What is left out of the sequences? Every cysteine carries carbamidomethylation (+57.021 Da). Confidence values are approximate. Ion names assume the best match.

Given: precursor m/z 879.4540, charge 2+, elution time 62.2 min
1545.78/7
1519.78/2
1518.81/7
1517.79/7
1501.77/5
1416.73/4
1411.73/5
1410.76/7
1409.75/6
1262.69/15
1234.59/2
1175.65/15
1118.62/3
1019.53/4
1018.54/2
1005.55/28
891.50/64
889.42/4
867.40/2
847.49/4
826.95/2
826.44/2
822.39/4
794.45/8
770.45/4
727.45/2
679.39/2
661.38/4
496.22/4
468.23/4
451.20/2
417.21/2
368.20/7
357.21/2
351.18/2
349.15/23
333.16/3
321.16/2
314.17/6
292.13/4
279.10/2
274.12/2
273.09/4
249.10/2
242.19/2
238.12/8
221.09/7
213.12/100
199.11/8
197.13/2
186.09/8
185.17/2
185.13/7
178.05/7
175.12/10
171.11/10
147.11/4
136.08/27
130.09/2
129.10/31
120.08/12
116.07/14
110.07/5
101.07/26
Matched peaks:
116.07	y1
213.12	y2
314.17	y3
794.45	y8
891.50	y9
1005.55	y10
1118.62	y11
1175.65	y12
1262.69	y13
1409.75	y14
221.09	b2
349.15	b3
496.22	b4
867.40	b8
1234.59	b12
1545.78	b15
321.16	a3
468.23	a4
1517.79	a15
171.11	internal-GL
186.09	internal-GQ
199.11	internal-TP
274.12	internal-FSG-H2O
292.13	internal-FSG
333.16	internal-GQF
368.20	internal-PGGR
101.07	immonium Q
120.08	immonium F
136.08	immonium Y
1410.76	y14 isotope
Potential peptides: {"YGQFSGLNPGGRPITPP": "confident"}
Molecular formula: C80H120N22O23; Calculated mass: 1756.8897 Da; Error: +2.1 ppm; Intensity explained: 74%; Bonds covered: 12 of 16; Species: Homo sapiens; Observed mass: 1756.893 Da

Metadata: The biological source of the sample is Homo sapiens. Which fragmentation method? HCD.